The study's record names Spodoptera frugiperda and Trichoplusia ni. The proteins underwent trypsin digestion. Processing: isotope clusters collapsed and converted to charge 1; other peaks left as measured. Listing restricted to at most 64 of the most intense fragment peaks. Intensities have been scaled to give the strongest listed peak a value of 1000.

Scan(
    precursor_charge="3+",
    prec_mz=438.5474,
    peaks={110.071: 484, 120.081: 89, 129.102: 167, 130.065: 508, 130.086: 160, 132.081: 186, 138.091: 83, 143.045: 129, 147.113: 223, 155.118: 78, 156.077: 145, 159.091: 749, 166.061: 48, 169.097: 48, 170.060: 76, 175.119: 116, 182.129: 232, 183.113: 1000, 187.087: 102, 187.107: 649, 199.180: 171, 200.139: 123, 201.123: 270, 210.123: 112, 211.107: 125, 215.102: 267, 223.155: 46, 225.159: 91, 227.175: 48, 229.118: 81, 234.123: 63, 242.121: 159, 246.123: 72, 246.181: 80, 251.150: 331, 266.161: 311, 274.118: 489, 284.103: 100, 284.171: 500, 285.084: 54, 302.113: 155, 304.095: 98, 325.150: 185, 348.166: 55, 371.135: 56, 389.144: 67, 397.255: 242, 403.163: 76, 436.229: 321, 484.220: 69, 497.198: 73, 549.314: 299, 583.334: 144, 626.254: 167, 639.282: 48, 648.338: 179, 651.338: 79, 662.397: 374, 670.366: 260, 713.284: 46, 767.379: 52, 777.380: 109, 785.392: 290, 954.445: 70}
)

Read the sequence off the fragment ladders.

The neutral mass of the precursor (m/z 438.5474, 3+) is 1312.620 Da.

Series: y; read from: C-terminus; start: water plus a proton (19.018):
y1 147.113: +128.095 = K
y2 284.171: +137.058 = H
y3 397.255: +113.084 = L/I
y4 583.334: +186.079 = W
y5 670.366: +87.032 = S
y6 785.392: +115.026 = D
Mass difference, last y ion to MH+: 528.24 = a stretch of undetermined residues

These steps get as far as <528.24>DSWLHK, leaving the gaps open. L stands for leucine or isoleucine, which have the same mass.

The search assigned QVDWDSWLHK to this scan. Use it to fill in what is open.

528.24 = QVDW (calculated 528.233)
Whole peptide: calculated 1312.620 Da, measured 1312.620.

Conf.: secure, 99%
Annotation:
110.071: immonium H
129.102: y1-H2O
130.086: y1-NH3
147.113: y1
159.091: immonium W
200.139: a2
210.123: b2-H2O
211.107: b2-NH3
266.161: y2-H2O
284.171: y2
325.150: b3-H2O
371.135: int(WDS-H2O)
389.144: int(WDS)
397.255: y3
583.334: y4
626.254: b5-H2O
670.366: y5
713.284: b6-H2O
767.379: y6-H2O
785.392: y6
954.445: y7-NH3